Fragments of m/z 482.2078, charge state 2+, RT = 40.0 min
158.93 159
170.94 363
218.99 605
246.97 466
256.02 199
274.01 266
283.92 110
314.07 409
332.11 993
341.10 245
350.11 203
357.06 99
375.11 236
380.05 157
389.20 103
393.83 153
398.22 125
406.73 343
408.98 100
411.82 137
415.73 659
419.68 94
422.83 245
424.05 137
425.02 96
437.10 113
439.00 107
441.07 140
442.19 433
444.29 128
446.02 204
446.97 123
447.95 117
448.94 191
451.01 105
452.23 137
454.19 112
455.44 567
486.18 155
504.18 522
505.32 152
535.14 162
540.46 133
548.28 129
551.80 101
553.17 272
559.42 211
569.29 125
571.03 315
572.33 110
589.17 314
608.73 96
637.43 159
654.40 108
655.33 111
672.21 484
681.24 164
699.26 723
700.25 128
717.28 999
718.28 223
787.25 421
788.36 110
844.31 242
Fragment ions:
a2	218.99
b2	246.97
y3-H2O	274.01
b3-H2O	357.06
b3	375.11
b4-H2O	486.18
b4	504.18
b4 M+1	505.32
y6	589.17
b6	672.21
y7	717.28
y7 M+1	718.28
b7	787.25
b7 M+1	788.36
b8	844.31
Matches:
1) DMKEPADGT, secure
Mods: none; Chemical formula: C38H62N10O17S; Error: -0.5 ppm; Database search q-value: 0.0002; From protein: Elongation factor 2 (eft201, O14460); Residues: 88-96; Species: Schizosaccharomyces pombe; Observed mass: 962.401 Da; Residues whose order the peaks leave open: D1-M2, P5-A6

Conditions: Sample from Schizosaccharomyces pombe OY26. Conditions of this sample: strain: oy26; material: whole cell lysate; extract: in-gel digest with AspN. Protein digestion was performed with Asp-N. The fragmentation method was CID, and the measurements were made on LTQ Orbitrap Elite. The fragment scans are low resolution (about ±0.5 m/z).